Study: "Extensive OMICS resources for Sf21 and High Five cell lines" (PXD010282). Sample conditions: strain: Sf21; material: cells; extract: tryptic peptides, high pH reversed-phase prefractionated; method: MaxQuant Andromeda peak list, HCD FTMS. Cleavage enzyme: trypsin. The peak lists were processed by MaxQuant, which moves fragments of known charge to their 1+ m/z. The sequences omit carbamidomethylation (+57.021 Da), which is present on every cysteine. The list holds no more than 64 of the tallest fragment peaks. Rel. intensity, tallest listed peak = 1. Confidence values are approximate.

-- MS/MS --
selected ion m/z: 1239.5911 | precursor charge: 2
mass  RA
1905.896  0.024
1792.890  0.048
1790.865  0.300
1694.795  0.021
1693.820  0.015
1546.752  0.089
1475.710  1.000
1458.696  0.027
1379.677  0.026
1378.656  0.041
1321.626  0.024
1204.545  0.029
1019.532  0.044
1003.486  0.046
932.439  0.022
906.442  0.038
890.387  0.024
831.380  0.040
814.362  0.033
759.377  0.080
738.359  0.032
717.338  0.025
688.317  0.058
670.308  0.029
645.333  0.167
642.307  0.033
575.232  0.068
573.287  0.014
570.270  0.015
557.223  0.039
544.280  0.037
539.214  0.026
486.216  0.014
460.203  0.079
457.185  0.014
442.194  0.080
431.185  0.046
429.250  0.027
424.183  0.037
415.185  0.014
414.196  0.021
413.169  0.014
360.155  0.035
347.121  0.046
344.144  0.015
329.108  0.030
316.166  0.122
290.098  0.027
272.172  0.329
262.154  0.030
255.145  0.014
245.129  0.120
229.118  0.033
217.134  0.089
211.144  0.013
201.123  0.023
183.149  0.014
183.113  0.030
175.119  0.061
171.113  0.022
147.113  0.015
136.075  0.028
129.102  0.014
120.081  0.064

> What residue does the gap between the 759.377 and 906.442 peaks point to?
The residue matching the gap of 147.065 is phenylalanine (F), residue mass 147.068.

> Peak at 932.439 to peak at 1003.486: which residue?
Spacing 71.047 -> alanine (A), residue mass 71.037.

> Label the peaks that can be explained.
175.119 -> y1, 272.172 -> y2, 645.333 -> y5, 759.377 -> y6, 906.442 -> y7, 1019.532 -> y8, 1321.626 -> y12, 1378.656 -> y13, 1475.710 -> y14, 738.359 -> y14^2, 1546.752 -> y15, 1693.820 -> y16, 1790.865 -> y17, 1905.896 -> y18, 171.113 -> b2, 460.203 -> b5, 573.287 -> b6, 688.317 -> b7, 932.439 -> b9, 1003.486 -> b10, 255.145 -> y2-NH3, 1458.696 -> y14-NH3, 442.194 -> b5-H2O, 670.308 -> b7-H2O, 201.123 -> int(DL-CO), 217.134 -> int(PF-CO), 229.118 -> int(DL), 245.129 -> int(PF), 290.098 -> int(SSD), 316.166 -> int(PFA), 344.144 -> int(DLD), 347.121 -> int(GSSD), 360.155 -> int(DPF), 457.185 -> int(PGGGGM), 120.081 -> imm F

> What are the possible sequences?
IGSSDLDPFAPGGGGMLFNPFEPR [firm]

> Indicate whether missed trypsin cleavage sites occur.
Zero missed sites.